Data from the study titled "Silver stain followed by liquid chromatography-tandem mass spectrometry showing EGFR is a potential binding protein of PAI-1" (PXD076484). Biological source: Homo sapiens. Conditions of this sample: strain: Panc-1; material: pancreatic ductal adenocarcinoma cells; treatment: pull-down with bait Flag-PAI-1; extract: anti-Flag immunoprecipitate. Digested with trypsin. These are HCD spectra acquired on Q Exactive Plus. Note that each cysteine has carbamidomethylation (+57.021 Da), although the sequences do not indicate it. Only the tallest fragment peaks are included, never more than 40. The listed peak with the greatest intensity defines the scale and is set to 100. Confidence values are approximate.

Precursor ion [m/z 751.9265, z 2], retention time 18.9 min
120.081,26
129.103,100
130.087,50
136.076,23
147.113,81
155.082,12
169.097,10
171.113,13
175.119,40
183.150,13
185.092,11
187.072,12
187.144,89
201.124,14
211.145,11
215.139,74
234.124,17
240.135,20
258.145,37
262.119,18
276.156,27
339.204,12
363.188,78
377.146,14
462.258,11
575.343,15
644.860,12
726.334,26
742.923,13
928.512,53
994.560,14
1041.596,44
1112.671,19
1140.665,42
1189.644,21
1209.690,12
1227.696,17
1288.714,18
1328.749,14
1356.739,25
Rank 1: TLVTLREDLVSEK
Chance of being right: 99%
Mods: none
Monoisotopic mass: 1501.8352 Da
Mass error: +2.2 ppm
Intensity explained: 75%
Backbone bonds with an ion: 7 of 12
Neutral mass: 1501.838 Da
Fragment assignments: y1-H2O+ (129.103), y1-NH3+ (130.087), y1+ (147.113), a2+ (187.144), int. VT (201.124), b2+ (215.139), y2-H2O+ (258.145), y2+ (276.156), y3+ (363.188), y4+ (462.258), y5+ (575.343), y11++ (644.860), precursor-H2O++ (742.923), b8+ (928.512), b9+ (1041.596), a10+ (1112.671), b10+ (1140.665), y10+ (1189.644), b11-H2O+ (1209.690), b11+ (1227.696), y11+ (1288.714), a12+ (1328.749), b12+ (1356.739)